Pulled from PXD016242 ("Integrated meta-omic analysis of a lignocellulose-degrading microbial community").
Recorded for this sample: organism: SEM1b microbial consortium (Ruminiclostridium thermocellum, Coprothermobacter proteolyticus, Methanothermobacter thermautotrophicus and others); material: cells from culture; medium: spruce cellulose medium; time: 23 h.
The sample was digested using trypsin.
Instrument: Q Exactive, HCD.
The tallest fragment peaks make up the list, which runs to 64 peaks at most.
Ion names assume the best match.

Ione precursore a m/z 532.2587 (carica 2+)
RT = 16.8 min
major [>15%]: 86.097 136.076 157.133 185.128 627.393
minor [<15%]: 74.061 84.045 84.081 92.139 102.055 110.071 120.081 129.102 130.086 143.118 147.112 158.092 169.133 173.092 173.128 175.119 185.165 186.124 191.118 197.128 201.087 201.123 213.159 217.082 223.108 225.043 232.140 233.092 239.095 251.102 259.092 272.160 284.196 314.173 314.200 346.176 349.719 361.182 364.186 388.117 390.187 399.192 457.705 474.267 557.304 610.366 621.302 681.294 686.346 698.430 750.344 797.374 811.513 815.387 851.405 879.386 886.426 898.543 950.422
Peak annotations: imm(E-H2O) (84.045), imm(L/I) (86.097), imm(E) (102.055), a2 (157.133), y1-NH3 (158.092), int(AE-CO) (173.092), y1 (175.119), b2 (185.128), int(AE) (201.087), y2 (232.140), int(EE) (259.092), b3 (314.173), y3 (361.182), y4 (474.267), y5-CH4SO (557.304), y5 (621.302), y6-CH4SO (686.346), y6 (750.344), y7-CH4SO (815.387), y7 (879.386), y8-CH4SO (886.426), y8 (950.422)
Putative peptide: LAEEM(+15.99)LEGR
Conf.: high, 99%
Mods: oxidation on M5; Theoretical neutral mass: 1062.5016 Da; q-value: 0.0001; Source protein: ATPase AAA-2 domain protein (Cthe_1789, A3DGD1); Taxon: Acetivibrio thermocellus; Neutral mass: 1062.503 Da